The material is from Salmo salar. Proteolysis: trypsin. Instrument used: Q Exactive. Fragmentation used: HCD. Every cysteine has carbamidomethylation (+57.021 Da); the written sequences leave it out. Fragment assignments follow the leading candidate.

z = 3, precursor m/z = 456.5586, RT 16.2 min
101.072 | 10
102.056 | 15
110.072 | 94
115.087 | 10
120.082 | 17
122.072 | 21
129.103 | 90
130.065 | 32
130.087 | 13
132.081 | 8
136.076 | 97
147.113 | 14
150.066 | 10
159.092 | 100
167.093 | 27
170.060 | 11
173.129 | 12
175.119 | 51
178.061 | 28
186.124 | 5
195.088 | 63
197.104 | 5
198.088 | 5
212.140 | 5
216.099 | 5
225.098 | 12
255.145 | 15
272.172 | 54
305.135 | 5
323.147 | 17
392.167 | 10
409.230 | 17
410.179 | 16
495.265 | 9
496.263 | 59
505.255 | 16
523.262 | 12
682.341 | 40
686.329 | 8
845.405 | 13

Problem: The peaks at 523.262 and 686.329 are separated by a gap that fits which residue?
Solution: The separation is 163.067, consistent with tyrosine (Y) at residue mass 163.063.

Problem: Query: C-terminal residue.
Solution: R, that is, arginine.

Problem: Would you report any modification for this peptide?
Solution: Negative.

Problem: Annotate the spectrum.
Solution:
m/z 175.119: y1
m/z 272.172: y2
m/z 409.230: y3
m/z 496.263: y4
m/z 682.341: y5
m/z 845.405: y6
m/z 195.088: b2
m/z 323.147: b3
m/z 410.179: b4
m/z 523.262: b5
m/z 686.329: b6
m/z 255.145: y2-NH3
m/z 305.135: b3-H2O
m/z 392.167: b4-H2O
m/z 505.255: b5-H2O
m/z 167.093: a2
m/z 495.265: a5
m/z 197.104: int(SH-CO)
m/z 198.088: int(QS-H2O)
m/z 216.099: int(QS)
m/z 225.098: int(SH)
m/z 101.072: immonium Q
m/z 110.072: immonium H
m/z 136.076: immonium Y
m/z 159.092: immonium W

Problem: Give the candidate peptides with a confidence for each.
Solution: GHQSLYWSHPR (99%)

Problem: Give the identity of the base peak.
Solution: Assignment for m/z 159.092: immonium W, i.e. the immonium ion of tryptophan.